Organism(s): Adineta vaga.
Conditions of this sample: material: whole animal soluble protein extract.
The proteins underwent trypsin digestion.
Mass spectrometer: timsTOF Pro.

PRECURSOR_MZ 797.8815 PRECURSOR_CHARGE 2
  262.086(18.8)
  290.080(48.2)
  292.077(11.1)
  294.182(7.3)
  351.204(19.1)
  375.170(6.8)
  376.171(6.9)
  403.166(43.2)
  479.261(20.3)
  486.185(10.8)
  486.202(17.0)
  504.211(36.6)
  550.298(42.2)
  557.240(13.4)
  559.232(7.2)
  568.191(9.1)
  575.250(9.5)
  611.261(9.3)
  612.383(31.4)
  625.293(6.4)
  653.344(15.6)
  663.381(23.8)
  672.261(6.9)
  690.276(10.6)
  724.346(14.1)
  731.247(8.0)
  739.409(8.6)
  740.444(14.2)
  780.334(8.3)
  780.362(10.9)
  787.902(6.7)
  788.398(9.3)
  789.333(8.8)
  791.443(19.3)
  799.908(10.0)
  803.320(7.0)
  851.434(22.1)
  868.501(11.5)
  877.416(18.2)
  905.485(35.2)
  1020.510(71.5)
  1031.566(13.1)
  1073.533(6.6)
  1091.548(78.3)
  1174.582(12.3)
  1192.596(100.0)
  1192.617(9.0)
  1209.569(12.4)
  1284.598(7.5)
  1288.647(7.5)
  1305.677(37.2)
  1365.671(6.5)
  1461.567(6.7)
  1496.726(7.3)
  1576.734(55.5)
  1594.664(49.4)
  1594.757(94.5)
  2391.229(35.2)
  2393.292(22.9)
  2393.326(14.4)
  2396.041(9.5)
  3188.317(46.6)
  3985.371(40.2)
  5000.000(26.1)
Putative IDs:
* C[+57.0215]EITADNQLAQGFK, 0.99
Mods: carbamidomethylation on C1
Precursor mass error: +1.7 ppm
Peak labels: 262.086 -> a2 | 290.080 -> b2 | 294.182 -> y2 | 351.204 -> y3 | 375.170 -> a3 | 403.166 -> b3 | 479.261 -> y4 | 486.202 -> b4-18 | 504.211 -> b4 | 550.298 -> y5 | 557.240 -> b5-18 | 575.250 -> b5 | 653.344 -> y12^2 | 663.381 -> y6 | 672.261 -> b6-18 | 690.276 -> b6 | 791.443 -> y7 | 905.485 -> y8 | 1020.510 -> y9 | 1073.533 -> y10-18 | 1091.548 -> y10 | 1174.582 -> y11-18 | 1192.596 -> y11 | 1288.647 -> y12-17 | 1305.677 -> y12 | 1594.757 -> p